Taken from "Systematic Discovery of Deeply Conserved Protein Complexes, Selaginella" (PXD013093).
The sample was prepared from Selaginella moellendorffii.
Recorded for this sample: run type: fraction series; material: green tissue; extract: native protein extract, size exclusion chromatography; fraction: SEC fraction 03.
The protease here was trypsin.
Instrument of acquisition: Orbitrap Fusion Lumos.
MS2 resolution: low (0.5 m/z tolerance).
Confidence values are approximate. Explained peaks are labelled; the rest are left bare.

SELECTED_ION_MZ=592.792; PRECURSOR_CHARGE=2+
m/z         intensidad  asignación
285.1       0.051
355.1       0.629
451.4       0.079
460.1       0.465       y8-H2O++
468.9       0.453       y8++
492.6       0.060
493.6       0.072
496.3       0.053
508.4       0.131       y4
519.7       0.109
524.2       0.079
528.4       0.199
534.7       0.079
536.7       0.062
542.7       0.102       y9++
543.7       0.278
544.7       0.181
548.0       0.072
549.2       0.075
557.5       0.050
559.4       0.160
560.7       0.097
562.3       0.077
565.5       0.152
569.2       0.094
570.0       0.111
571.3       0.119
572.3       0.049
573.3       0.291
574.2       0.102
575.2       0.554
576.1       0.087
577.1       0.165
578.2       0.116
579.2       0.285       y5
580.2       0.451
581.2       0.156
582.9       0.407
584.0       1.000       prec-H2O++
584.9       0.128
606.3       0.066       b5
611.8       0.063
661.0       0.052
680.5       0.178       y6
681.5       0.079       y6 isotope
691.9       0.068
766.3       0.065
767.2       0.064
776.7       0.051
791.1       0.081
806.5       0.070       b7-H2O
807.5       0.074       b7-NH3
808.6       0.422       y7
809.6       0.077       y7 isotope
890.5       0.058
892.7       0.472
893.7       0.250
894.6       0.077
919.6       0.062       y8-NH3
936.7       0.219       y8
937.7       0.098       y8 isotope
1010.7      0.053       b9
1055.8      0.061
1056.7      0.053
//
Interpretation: TFQQTAM[Oxidation]SVR
Probability correct: 0.99
Chemical formula: C49H81N15O17S
Calculated monoisotopic mass: 1183.5656 Da
Share of listed intensity explained: 36%
Bonds covered: 7 of 9
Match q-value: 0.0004